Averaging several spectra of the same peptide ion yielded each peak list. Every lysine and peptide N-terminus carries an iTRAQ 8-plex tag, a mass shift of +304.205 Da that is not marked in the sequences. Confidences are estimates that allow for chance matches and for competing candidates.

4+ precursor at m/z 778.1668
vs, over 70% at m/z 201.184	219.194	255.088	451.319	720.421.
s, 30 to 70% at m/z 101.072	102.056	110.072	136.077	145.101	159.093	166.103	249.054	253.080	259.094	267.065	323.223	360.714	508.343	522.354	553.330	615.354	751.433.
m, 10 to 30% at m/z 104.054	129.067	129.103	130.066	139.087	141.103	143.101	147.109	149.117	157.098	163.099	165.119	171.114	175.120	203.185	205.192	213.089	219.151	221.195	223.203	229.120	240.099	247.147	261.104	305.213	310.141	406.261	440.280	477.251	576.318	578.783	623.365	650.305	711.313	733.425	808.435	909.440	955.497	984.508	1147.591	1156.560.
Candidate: TFPTPPDSWQVVFVEQNLPDGK
P(correct): 90%
Modified residues: only the fixed ones | Formula: C130[13C]14H217N33[15N]2O41 | Calculated monoisotopic mass: 3108.6382 Da | Protein match: Bifunctional polyhydroxybutyrate synthase / ABC transporter periplasmic binding protein (ydcS, P76108) | Order not shown by the fragments: P3-T4, P5-S8, W9-L18
Marked peaks:
* 451.319 = y1
* 508.343 = y2
* 623.365 = y3
* 720.421 = y4
* 360.714 = y4++
* 406.261 = b1
* 553.330 = b2
* 751.433 = b4
* 1147.591 = b8
* 733.425 = b4-H2O
* 310.141 = PPD internal
* 711.313 = PPDSWQ internal
* 101.072 = immonium Q
* 102.056 = immonium E
* 159.093 = immonium W
* 305.213 = tag ion

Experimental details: The material is from Escherichia coli. Spectra were acquired by HCD fragmentation.